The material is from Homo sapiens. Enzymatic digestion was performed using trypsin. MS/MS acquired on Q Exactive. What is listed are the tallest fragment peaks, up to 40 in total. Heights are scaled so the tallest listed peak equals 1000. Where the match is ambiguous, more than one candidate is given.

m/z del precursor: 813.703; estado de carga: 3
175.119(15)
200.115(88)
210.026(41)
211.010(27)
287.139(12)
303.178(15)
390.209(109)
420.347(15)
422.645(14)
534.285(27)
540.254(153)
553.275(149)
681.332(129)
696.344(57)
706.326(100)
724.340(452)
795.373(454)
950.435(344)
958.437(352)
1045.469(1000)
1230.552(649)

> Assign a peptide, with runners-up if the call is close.
- (+43.01)-RPGGEPSPEGTTGQSYNQYSQR [90%]

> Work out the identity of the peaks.
mz,ion
175.119,y1
200.115,b1
303.178,y2
390.209,y3
540.254,b5
553.275,y4
681.332,y5
696.344,a7
706.326,b7-H2O
724.340,b7
795.373,y6
950.435,b9
958.437,y7
1045.469,y8
1230.552,y10

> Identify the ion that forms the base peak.
That's y8 at m/z 1045.469, in other words the last 8 residues (SYNQYSQR), charge 1+.